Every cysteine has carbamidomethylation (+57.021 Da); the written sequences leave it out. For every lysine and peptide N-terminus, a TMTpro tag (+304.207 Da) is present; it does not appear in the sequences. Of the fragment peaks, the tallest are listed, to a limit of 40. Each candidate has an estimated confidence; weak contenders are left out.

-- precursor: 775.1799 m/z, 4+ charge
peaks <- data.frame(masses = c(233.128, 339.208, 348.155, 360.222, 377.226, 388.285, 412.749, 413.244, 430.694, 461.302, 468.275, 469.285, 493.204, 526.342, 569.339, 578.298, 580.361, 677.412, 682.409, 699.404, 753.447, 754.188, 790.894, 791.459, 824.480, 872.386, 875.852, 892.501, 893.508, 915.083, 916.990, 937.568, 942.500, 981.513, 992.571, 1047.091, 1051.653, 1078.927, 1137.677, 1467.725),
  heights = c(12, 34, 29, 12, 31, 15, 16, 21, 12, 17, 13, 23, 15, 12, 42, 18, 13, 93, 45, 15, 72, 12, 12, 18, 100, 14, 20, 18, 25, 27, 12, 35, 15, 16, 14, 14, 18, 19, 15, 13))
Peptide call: YTIAALLSPYSYSTTAVVTNPKE
Est. probability: 90%
Other candidates: n/a
Molecular formula: C130[13C]14H227N27[15N]4O43; Calculated mass: 3096.6880 Da; Error: +0.8 ppm; Explained intensity: 50%; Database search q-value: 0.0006; Source protein: Transthyretin (TTR, P02766); Species: Homo sapiens; Residues the ladder does not order: T2-I3, L7-S8, P9-V18, K22-E23
Interpreted peaks:
- y3 2+, 339.208
- int SPY, 348.155
- b1, 468.275
- y2, 580.361
- y3, 677.412
- b3, 682.409
- b4, 753.447
- y4, 791.459
- b5, 824.480
- y5, 892.501
- b6, 937.568
- b8, 1137.677

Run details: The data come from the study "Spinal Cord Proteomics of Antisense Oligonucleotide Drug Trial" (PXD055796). The origin of the sample is Homo sapiens. Sample conditions: run type: fraction series; material: spinal cord tissue; extract: high-pH reversed-phase peptide fraction; fraction: 43. Proteins were proteolysed with trypsin. Instrument: Orbitrap Astral, HCD.